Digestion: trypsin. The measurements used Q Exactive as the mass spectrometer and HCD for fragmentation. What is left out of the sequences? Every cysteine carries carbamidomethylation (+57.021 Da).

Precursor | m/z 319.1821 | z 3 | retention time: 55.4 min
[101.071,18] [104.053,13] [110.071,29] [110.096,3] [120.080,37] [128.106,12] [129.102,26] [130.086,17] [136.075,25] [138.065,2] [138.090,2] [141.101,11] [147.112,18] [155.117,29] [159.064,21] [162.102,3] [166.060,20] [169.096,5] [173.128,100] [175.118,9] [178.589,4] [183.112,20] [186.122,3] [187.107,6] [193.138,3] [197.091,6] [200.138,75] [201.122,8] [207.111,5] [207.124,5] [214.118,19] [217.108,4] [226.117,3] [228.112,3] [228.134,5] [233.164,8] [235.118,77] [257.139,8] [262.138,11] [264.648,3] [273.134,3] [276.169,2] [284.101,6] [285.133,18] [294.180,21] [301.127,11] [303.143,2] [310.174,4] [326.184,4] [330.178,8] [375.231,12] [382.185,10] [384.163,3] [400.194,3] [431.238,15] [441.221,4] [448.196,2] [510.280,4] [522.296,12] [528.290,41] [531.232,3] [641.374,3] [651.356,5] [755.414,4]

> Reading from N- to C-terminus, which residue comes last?
Lysine, symbol K.

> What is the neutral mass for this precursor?
Using (m/z − 1.00728) × 3, the mass is 954.524 Da.

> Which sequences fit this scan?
{"TVNIPHFK": "99%"}

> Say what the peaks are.
a2 173.128
y4 528.290
F immonium 120.080
H immonium 110.071
y1-H2O 129.102
y2 294.180
b2-H2O 183.112
y1 147.112
y1-NH3 130.086
y3 431.238
int. PHF 382.185
b2 201.122
y6 755.414
y4-H2O 510.280
y4 2+ 264.648
y5 641.374
y2-H2O 276.169

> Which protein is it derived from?
Zinc finger-containing protein (DASC09_015550, A0AAV5QIB5, Saccharomycopsis crataegensis), residues 296 to 303.

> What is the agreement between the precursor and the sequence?
m/z calculated: 319.1835. Resulting error: -4.4 ppm.

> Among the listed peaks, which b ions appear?
b2.